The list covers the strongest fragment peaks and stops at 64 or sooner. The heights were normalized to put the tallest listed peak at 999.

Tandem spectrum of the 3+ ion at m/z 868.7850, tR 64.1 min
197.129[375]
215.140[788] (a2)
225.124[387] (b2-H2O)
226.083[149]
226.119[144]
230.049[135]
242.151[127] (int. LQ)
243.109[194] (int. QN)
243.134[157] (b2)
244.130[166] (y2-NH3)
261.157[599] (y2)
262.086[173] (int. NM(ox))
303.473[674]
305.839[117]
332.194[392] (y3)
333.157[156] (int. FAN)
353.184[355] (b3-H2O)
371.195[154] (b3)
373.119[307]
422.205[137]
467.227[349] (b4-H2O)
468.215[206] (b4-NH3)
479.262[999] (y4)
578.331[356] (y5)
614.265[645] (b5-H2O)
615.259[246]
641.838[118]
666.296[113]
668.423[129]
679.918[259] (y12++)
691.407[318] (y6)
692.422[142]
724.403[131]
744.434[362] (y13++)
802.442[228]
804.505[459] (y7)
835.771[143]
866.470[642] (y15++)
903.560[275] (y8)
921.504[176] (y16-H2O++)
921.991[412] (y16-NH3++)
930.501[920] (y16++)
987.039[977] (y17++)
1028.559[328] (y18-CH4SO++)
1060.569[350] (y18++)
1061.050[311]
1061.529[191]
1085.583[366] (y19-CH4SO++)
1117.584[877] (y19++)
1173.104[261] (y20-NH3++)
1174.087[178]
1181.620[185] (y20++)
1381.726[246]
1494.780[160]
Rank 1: ELQNM(ox)LQEDELRDAVLLVFANK
Match confidence: very strong
Mods: oxidation on M5 | Chemical formula: C113H186N30O38S | Theoretical neutral mass: 2603.3265 Da | Mass error: +2.6 ppm | Matched intensity: 75% | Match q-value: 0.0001 | From protein: ADP ribosylation factor 4 (Arf4, P40945) | Position in protein: 106-127 | Protein's organism: Drosophila melanogaster | Neutral mass: 2603.333 Da | Residues the ladder does not order: E1-L2, E8-D9, L11-A14, N21-K22

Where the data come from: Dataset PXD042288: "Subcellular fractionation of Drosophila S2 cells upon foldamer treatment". Species of origin: Drosophila melanogaster. Conditions of this sample: material: cultured cells; medium: Schneider's Drosophila medium; time: 48 h. Proteins were cut into peptides with trypsin. Spectra from Q Exactive HF, fragmentation method HCD.